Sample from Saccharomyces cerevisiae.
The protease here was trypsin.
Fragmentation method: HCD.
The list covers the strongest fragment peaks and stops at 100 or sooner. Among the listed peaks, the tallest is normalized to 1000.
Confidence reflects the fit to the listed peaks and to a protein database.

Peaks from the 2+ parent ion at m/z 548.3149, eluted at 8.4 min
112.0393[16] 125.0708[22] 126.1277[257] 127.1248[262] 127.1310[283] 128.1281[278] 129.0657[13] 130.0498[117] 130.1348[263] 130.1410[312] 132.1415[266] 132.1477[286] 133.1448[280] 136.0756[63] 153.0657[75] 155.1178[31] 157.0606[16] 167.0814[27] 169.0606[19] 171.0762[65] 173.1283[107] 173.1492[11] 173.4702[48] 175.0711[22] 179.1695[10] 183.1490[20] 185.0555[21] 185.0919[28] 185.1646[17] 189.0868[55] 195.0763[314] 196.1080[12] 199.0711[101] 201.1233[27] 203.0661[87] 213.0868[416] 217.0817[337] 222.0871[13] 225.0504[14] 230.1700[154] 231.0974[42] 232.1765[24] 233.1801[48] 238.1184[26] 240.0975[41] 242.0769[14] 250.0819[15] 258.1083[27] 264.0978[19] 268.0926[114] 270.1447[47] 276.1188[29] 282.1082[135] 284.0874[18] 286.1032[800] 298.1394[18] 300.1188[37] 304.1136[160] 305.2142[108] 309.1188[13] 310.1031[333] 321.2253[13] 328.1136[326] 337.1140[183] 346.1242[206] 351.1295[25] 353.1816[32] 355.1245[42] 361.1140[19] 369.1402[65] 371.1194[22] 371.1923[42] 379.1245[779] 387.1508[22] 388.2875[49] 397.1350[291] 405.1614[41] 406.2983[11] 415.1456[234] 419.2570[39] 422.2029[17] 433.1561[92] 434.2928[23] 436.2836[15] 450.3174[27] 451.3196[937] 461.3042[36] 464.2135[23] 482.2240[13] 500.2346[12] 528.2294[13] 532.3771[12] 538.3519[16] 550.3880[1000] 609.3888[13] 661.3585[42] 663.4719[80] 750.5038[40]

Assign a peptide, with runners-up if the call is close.
(+42.01)-STDSIVK(+304.21)
Match confidence: near certain, 99%

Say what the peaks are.
| m/z | ion |
|---|---|
| 130.0498 | b1 |
| 213.0868 | b2-H2O |
| 231.0974 | b2 |
| 286.1032 | internal TDS-H2O |
| 304.1136 | internal TDS |
| 305.2142 | cleaved tag |
| 328.1136 | b3-H2O |
| 346.1242 | b3 |
| 405.1614 | a4 |
| 415.1456 | b4-H2O |
| 433.1561 | b4 |
| 434.2928 | y1-NH3 |
| 451.3196 | y1 |
| 528.2294 | b5-H2O |
| 532.3771 | y2-H2O |
| 550.3880 | y2 |
| 663.4719 | y3 |
| 750.5038 | y4 |

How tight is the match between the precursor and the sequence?
Expected m/z 548.3136; deviation +2.4 ppm.

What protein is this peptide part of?
Large ribosomal subunit protein eL14A (RPL14A, P36105), residues 2 to 8; number of other genes with the same peptide: 1.